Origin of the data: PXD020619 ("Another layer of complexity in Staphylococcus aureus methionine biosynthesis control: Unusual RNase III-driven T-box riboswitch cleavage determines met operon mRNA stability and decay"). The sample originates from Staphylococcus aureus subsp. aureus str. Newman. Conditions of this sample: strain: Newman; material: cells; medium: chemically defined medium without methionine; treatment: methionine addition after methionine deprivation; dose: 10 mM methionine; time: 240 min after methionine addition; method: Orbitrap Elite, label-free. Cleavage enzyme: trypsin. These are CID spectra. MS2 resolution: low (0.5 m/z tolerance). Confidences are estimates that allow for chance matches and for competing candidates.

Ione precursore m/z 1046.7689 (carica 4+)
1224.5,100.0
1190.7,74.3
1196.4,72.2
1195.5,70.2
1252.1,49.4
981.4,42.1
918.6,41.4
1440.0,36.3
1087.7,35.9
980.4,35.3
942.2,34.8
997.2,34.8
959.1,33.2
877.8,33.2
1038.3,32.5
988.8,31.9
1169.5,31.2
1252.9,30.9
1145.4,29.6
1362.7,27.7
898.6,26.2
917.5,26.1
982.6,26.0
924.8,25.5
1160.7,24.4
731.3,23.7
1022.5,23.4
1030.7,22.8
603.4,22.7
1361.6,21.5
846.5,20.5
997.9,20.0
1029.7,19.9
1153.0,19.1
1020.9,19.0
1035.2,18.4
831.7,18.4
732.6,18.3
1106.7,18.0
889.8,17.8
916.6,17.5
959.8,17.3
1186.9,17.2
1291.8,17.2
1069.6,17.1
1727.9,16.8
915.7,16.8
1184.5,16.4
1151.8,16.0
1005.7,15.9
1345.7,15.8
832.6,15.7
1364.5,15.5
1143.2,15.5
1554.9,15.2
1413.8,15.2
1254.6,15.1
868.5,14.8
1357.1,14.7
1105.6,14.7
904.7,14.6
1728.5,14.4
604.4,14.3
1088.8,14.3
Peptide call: VTNSITHN(deam)ISQNEDKISQVVQWSNVAMEIADKWQNR
Reliability: about even, 40%
Other contenders: VTN(deam)SITHNISQNEDKISQVVQWSNVAMEIADKWQNR (less likely, 30%); VTNSITHNISQNEDKISQVVQWSN(deam)VAMEIADKWQNR (less likely, 5%)
Same sequence; the site is what is uncertain.
Matched peaks for the first candidate: {"y4": 603.4, "y5": 731.3, "y6": 846.5, "b8": 868.5, "y22^3": 877.8, "b16^2": 898.6, "y7": 917.5, "b17^2 or b25^3": 942.2, "y24^3": 959.1, "b9": 981.4, "b9 isotope": 982.6, "y16^2": 988.8, "y25^3 or b18-H2O^2": 997.2, "y8": 1030.7, "y17^2": 1038.3, "y18^2": 1087.7, "y19^2": 1151.8, "b21^2": 1169.5, "y30^3": 1190.7, "y20^2": 1195.5, "b11": 1196.4, "y21^2": 1252.1, "y11": 1361.6, "b24^2": 1362.7}